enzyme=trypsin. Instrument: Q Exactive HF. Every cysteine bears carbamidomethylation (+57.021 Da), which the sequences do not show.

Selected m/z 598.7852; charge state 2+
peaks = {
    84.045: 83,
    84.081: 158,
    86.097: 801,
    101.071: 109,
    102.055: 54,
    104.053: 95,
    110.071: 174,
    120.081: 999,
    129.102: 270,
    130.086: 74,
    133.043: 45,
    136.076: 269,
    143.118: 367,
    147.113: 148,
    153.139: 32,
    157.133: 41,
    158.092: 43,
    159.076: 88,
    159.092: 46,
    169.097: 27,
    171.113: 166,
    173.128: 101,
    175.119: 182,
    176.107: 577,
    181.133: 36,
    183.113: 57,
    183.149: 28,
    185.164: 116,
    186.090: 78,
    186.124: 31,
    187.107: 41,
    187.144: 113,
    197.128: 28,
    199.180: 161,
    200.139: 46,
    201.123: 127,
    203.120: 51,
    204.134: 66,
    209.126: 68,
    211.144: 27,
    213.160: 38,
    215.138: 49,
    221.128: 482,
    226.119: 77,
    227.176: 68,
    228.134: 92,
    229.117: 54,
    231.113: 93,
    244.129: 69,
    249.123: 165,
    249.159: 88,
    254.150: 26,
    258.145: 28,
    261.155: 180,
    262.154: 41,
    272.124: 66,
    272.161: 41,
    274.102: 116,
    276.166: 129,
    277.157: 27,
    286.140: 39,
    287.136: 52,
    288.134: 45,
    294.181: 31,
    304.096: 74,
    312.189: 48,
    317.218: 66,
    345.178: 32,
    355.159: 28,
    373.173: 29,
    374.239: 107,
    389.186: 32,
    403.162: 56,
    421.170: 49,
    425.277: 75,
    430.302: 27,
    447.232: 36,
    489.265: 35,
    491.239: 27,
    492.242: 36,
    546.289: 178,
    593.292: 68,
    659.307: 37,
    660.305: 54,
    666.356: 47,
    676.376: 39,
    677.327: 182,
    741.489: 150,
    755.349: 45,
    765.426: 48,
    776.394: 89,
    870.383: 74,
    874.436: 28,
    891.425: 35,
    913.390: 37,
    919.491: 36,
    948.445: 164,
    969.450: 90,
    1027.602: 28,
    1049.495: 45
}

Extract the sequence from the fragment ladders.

With a charge of 2+, the precursor at m/z 598.7852 amounts to 1195.556 Da as a neutral molecule.

From a start of water plus a proton (19.018), the y ions read from the C-terminal end:
y1 147.113: +128.095 = K
y2 261.155: +114.042 = N
y3 374.239: +113.084 = L/I
y4 489.265: +115.026 = D
y5 546.289: +57.024 = G
y6 677.327: +131.038 = M
y7 776.394: +99.067 = V
y8 891.425: +115.031 = D
y9 948.445: +57.020 = G
y10 1049.495: +101.050 = T
MH+ exceeds the last y ion by 147.07, corresponding to F

In the b series, reading runs from the N-terminus and begins at a proton (1.007):
b2 249.123: +248.116 = a gap, perhaps F + T
b4 421.170: +172.047 = a gap, perhaps D + G

Calculated mass 1195.554 Da; matched peptide FTGDVMGDLNK. The masses do not tell L from I, so that choice is not read from the ladders.

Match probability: 0.99
Fragment assignments:
m/z 120.081: immonium F
m/z 86.097: immonium L/I
m/z 221.128: a2+
m/z 129.102: y1-H2O+
m/z 677.327: y6+
m/z 261.155: y2+
m/z 546.289: y5+
m/z 249.123: b2+
m/z 948.445: y9+
m/z 84.081: immonium K-NH3
m/z 147.113: y1+
m/z 201.123: int DL-CO
m/z 274.102: int TGD
m/z 374.239: y3+
m/z 104.053: immonium M
m/z 231.113: b2-H2O+
m/z 228.134: int LN
m/z 776.394: y7+
m/z 159.076: int TG
m/z 130.086: y1-NH3+
m/z 304.096: int MGD
m/z 244.129: y2-NH3+
m/z 272.124: int GDV
m/z 403.162: b4-H2O+
m/z 229.117: int DL
m/z 660.305: y6-NH3+
m/z 421.170: b4+
m/z 200.139: int LN-CO
m/z 288.134: b3-H2O+
m/z 1049.495: y10+
m/z 286.140: int GDL
m/z 489.265: y4+
m/z 891.425: y8+
m/z 373.173: int TGDV